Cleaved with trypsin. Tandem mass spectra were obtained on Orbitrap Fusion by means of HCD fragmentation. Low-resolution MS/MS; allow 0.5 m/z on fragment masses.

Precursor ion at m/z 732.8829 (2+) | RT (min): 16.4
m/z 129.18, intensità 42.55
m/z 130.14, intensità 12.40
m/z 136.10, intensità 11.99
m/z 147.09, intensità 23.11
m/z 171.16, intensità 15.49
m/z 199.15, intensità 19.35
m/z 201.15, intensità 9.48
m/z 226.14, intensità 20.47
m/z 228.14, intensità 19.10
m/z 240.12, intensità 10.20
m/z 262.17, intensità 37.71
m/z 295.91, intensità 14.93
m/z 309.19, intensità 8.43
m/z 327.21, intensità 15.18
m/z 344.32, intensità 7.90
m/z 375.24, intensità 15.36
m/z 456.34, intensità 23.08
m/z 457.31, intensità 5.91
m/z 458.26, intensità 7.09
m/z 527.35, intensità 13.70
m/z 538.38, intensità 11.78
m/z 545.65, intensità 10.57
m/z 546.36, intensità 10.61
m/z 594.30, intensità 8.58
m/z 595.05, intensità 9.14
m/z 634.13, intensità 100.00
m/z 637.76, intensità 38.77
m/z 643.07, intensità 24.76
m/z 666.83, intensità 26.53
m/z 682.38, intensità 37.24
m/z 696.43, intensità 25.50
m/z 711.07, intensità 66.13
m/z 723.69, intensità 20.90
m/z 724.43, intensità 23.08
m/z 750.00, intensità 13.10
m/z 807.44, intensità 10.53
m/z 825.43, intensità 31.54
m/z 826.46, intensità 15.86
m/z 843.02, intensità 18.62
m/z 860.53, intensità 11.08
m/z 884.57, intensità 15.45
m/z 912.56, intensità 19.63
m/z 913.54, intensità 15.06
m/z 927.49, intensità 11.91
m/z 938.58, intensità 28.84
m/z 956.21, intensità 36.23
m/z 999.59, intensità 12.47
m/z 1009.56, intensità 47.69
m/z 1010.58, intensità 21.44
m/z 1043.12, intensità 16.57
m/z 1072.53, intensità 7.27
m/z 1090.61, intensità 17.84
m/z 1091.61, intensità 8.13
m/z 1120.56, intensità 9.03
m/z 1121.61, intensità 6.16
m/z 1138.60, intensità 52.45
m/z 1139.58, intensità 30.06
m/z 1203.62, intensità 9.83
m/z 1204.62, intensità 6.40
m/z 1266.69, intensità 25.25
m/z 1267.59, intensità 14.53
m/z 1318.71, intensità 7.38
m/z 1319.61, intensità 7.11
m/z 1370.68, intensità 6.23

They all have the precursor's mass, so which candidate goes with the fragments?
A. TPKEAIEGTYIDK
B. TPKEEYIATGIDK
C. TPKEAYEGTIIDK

TPKEAIEGTYIDK, option A. Matched ions (b and y): 21 for A, 15 for B and 17 for C.

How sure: very strong, 99%
Ions assigned: 634.13 y11²⁺; 1138.60 y10; 1009.56 y9; 129.18 y1-H2O; 262.17 y2; 682.38 y12²⁺; 825.43 y7; 1139.58 y10 M+1; 938.58 y8; 696.43 y6; 1266.69 y11; 147.09 y1; 456.34 b4; 1010.58 y9 M+1; 199.15 b2; 1090.61 b10; 171.16 a2; 375.24 y3; 327.21 b3; 1267.59 y11 M+1; 527.35 b5; 136.10 imm(Y); 927.49 b9; 538.38 y4; 807.44 y7-H2O; 1203.62 b11; 1120.56 y10-H2O; 309.19 b3-H2O; 1091.61 b10 M+1; 1318.71 b12; 1072.53 b10-H2O; 1319.61 b12 M+1; 1204.62 b11 M+1; 457.31 b4 M+1